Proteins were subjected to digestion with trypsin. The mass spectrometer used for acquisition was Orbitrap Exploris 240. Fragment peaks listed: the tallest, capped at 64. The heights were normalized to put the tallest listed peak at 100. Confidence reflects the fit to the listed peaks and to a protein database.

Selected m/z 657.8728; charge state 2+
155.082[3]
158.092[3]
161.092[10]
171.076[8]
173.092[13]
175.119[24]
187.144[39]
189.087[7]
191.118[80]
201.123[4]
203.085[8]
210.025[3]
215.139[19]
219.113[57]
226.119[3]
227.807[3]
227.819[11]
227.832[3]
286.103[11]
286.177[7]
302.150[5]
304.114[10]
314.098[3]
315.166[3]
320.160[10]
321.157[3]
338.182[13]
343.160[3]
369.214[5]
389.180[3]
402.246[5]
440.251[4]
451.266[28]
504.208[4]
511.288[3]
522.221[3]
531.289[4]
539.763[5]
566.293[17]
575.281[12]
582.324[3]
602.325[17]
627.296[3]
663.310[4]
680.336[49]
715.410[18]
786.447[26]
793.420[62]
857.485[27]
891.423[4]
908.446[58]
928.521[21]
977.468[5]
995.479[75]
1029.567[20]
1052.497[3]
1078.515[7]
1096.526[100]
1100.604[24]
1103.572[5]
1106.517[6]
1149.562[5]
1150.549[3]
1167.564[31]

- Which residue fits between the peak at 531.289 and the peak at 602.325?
  Here the gap is 71.036, a match for alanine (A) with its residue mass of 71.037.

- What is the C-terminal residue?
  R, that is, arginine.

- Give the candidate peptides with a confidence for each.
  TLATAAALAEAGVR (0.99)

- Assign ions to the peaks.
  158.092: y1-17
175.119: y1
187.144: a2
215.139: b2
286.177: b3
315.166: int(ATAA)
369.214: b4-18
402.246: y4
440.251: b5-18
511.288: b6-18
531.289: y5
582.324: b7-18
602.325: y6
715.410: y7
786.447: y8
857.485: y9
928.521: y10
1029.567: y11
1100.604: y12
Probably mixed in: FATSDLNDLYR (2+), giving b2 219.113, b3 320.160, y2 338.182, y3 451.266, b5 522.221, y4 566.293, y5 680.336, y6 793.420, y7 908.446, y8 995.479, y9 1096.526, y10 1167.564